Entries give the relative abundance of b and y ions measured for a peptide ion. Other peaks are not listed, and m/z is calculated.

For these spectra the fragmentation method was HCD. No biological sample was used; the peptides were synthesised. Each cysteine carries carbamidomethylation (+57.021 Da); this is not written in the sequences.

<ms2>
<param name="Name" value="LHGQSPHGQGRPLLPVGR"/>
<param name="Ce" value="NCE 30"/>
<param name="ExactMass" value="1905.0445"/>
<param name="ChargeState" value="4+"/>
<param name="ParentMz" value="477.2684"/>
<data>
<p mz="175.119" intensity="72" assignment="y_1"/>
<p mz="214.634" intensity="35" assignment="y_4^2"/>
<p mz="232.140" intensity="25" assignment="y_2"/>
<p mz="251.150" intensity="498" assignment="b_2"/>
<p mz="308.172" intensity="28" assignment="b_3"/>
<p mz="331.209" intensity="25" assignment="y_3"/>
<p mz="379.191" intensity="40" assignment="b_7^2"/>
<p mz="385.864" intensity="35" assignment="b_11^3"/>
<p mz="428.262" intensity="157" assignment="y_4"/>
<p mz="429.586" intensity="180" assignment="y_12^3"/>
<p mz="461.937" intensity="246" assignment="y_13^3"/>
<p mz="482.806" intensity="71" assignment="y_9^2"/>
<p mz="490.948" intensity="154" assignment="y_14^3"/>
<p mz="523.262" intensity="60" assignment="b_5"/>
<p mz="546.835" intensity="80" assignment="y_10^2"/>
<p mz="552.641" intensity="999" assignment="y_16^3"/>
<p mz="575.346" intensity="705" assignment="y_11^2"/>
<p mz="598.327" intensity="317" assignment="y_17^3"/>
<p mz="620.315" intensity="27" assignment="b_6"/>
<p mz="626.818" intensity="30" assignment="b_12^2"/>
<p mz="643.876" intensity="201" assignment="y_12^2"/>
<p mz="683.360" intensity="36" assignment="b_13^2"/>
<p mz="692.402" intensity="368" assignment="y_13^2"/>
<p mz="735.918" intensity="245" assignment="y_14^2"/>
<p mz="739.902" intensity="22" assignment="b_14^2"/>
<p mz="751.482" intensity="67" assignment="y_7"/>
<p mz="828.458" intensity="39" assignment="y_16^2"/>
</data>
</ms2>

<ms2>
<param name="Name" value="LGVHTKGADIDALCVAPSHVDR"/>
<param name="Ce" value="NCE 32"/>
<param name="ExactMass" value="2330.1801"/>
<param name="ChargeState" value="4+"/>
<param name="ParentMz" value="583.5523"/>
<data>
<p mz="171.113" intensity="32" assignment="b_2"/>
<p mz="175.119" intensity="91" assignment="y_1"/>
<p mz="263.640" intensity="60" assignment="y_4^2"/>
<p mz="290.146" intensity="17" assignment="y_2"/>
<p mz="294.159" intensity="12" assignment="y_8^3"/>
<p mz="307.156" intensity="33" assignment="y_5^2"/>
<p mz="347.503" intensity="13" assignment="y_9^3"/>
<p mz="355.683" intensity="275" assignment="y_6^2"/>
<p mz="382.724" intensity="17" assignment="b_8^2"/>
<p mz="389.214" intensity="78" assignment="y_3"/>
<p mz="391.201" intensity="121" assignment="y_7^2"/>
<p mz="407.240" intensity="33" assignment="b_4"/>
<p mz="431.238" intensity="15" assignment="b_13^3"/>
<p mz="440.238" intensity="96" assignment="b_9^2"/>
<p mz="440.735" intensity="66" assignment="y_8^2"/>
<p mz="496.780" intensity="38" assignment="b_10^2"/>
<p mz="508.288" intensity="28" assignment="b_5"/>
<p mz="520.751" intensity="111" assignment="y_9^2"/>
<p mz="526.273" intensity="50" assignment="y_4"/>
<p mz="541.284" intensity="12" assignment="b_16^3"/>
<p mz="554.293" intensity="124" assignment="b_11^2"/>
<p mz="577.293" intensity="73" assignment="y_10^2"/>
<p mz="589.812" intensity="428" assignment="b_12^2"/>
<p mz="612.811" intensity="25" assignment="y_11^2"/>
<p mz="613.305" intensity="150" assignment="y_5"/>
<p mz="646.354" intensity="251" assignment="b_13^2"/>
<p mz="670.325" intensity="88" assignment="y_12^2"/>
<p mz="681.354" intensity="71" assignment="b_20^3"/>
<p mz="710.358" intensity="999" assignment="y_6"/>
<p mz="726.369" intensity="124" assignment="b_14^2"/>
<p mz="726.867" intensity="86" assignment="y_13^2"/>
<p mz="764.441" intensity="17" assignment="b_8"/>
<p mz="775.903" intensity="24" assignment="b_15^2"/>
<p mz="781.395" intensity="356" assignment="y_7"/>
<p mz="879.468" intensity="76" assignment="b_9"/>
<p mz="880.464" intensity="145" assignment="y_8"/>
<p mz="992.552" intensity="25" assignment="b_10"/>
<p mz="1040.494" intensity="102" assignment="y_9"/>
<p mz="1107.579" intensity="18" assignment="b_11"/>
<p mz="1178.616" intensity="60" assignment="b_12"/>
<p mz="1291.700" intensity="38" assignment="b_13"/>
</data>
</ms2>

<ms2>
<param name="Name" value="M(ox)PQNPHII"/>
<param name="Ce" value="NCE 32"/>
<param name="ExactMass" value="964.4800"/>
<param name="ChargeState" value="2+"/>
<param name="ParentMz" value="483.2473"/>
<data>
<p mz="132.102" intensity="157" assignment="y_1"/>
<p mz="245.095" intensity="275" assignment="b_2"/>
<p mz="245.186" intensity="651" assignment="y_2"/>
<p mz="361.158" intensity="999" assignment="b_6^2"/>
<p mz="373.154" intensity="182" assignment="b_3"/>
<p mz="382.245" intensity="645" assignment="y_3"/>
<p mz="409.730" intensity="549" assignment="y_7^2"/>
<p mz="417.700" intensity="136" assignment="b_7^2"/>
<p mz="479.298" intensity="956" assignment="y_4"/>
<p mz="487.197" intensity="395" assignment="b_4"/>
<p mz="584.250" intensity="342" assignment="b_5"/>
<p mz="593.341" intensity="282" assignment="y_5"/>
<p mz="721.309" intensity="746" assignment="b_6"/>
<p mz="818.452" intensity="538" assignment="y_7"/>
<p mz="834.393" intensity="52" assignment="b_7"/>
</data>
</ms2>